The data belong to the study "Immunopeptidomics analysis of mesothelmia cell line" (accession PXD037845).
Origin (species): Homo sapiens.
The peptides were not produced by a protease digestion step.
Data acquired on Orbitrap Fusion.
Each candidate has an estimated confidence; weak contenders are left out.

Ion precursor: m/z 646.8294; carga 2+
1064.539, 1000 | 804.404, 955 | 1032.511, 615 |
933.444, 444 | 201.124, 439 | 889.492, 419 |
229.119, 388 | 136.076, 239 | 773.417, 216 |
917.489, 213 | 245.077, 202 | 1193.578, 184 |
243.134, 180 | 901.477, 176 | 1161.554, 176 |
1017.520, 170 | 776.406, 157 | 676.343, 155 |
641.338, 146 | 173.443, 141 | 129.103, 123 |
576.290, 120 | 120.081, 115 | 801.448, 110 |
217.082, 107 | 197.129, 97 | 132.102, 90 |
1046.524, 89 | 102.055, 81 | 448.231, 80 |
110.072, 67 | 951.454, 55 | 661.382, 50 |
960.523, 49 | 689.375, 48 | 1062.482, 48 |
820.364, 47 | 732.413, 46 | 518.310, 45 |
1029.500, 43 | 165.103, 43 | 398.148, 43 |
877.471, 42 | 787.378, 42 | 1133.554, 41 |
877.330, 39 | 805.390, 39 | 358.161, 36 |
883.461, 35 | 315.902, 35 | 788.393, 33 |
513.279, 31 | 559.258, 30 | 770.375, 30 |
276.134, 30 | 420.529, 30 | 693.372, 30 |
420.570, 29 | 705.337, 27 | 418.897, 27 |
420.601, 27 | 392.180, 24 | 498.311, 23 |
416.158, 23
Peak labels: imm. E at 102.06, y1 at 132.10, imm. Y at 136.08, a2 at 201.12, internal DE-CO at 217.08, b2 at 229.12, y2-H2O at 243.13, internal DE at 245.08, y3-H2O at 358.16, b3 at 392.18, internal YQR at 448.23, internal RQID at 513.28, internal YQRQ at 576.29, b5 at 676.34, y6 at 773.42, a6 at 776.41, b6-NH3 at 787.38, b6 at 804.40, y7-H2O at 883.46, a7 at 889.49, y7 at 901.48, b7 at 917.49, b8 at 1032.51, y8-H2O at 1046.52, y8 at 1064.54, a9 at 1133.55, b9 at 1161.55, y9 at 1193.58
Candidates:
  VEYQRQIDEL	0.99
Modifications: none
Precursor mass error: +2.6 ppm
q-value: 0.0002
Protein: Charged multivesicular body protein 6 (CHMP6, Q96FZ7)